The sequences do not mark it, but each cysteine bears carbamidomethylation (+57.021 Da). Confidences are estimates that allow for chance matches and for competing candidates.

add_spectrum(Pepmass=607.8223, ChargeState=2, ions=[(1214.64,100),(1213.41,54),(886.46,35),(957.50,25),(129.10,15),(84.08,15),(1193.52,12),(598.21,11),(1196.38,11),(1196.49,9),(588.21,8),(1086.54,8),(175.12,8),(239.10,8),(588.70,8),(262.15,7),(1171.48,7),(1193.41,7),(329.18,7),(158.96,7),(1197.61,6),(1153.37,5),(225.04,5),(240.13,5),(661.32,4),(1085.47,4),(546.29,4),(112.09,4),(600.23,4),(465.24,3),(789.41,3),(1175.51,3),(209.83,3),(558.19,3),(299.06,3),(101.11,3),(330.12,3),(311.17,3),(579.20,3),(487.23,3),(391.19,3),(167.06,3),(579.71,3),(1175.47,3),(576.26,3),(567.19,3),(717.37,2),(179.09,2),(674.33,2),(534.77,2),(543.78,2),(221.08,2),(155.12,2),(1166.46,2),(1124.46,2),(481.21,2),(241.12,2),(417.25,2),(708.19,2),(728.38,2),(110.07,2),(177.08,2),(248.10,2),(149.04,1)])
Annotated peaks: 175.12 is y(1) +R, 417.25 is y(3) +IE, 546.29 is y(4) +E, 661.32 is y(5) +D, 789.41 is y(6) +K, 886.46 is y(7) +P, 957.50 is y(8) +A, 1086.54 is y(9) +E, 543.78 is y(9)^2, 329.18 is b(3) +KEA, 534.77 is y(9)-18^2, 240.13 is b(2)-18, 241.12 is b(2)-17, 311.17 is b(3)-18, 391.19 is b(7)-17^2, 101.11 is a(1), 1214.64 is precursor, 84.08 is imm(K-17), 112.09 is imm(R-17)
Top hit: KEAPKDEIER [0.99]
Elemental formula: C51H87N15O19; Theoretical neutral mass: 1213.6303 Da; Mass error: -0.2 ppm; Explained intensity: 48%; Backbone bonds with an ion: 8 of 9; Source protein: Uncharacterized protein (NCAV_0491, A0A2K5APX5); Position in protein: 4-13; Measured neutral mass: 1213.630 Da

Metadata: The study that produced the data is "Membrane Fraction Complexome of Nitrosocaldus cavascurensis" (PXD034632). The sample material stems from Candidatus Nitrosocaldus cavascurensis. The sample: material: cell membrane fraction; medium: freshwater medium with 1 mM ammonium chloride and 1 mM pyruvate; setting: bioreactor batch culture at 68 °C, pH 7.0; extract: n-dodecyl-beta-D-maltoside solubilized membrane proteins, blue-native PAGE gel bands. Digestion of the proteins employed trypsin. Instrument | Q Exactive HF. Where isotope peaks gave a fragment's charge, it was converted to its singly charged m/z.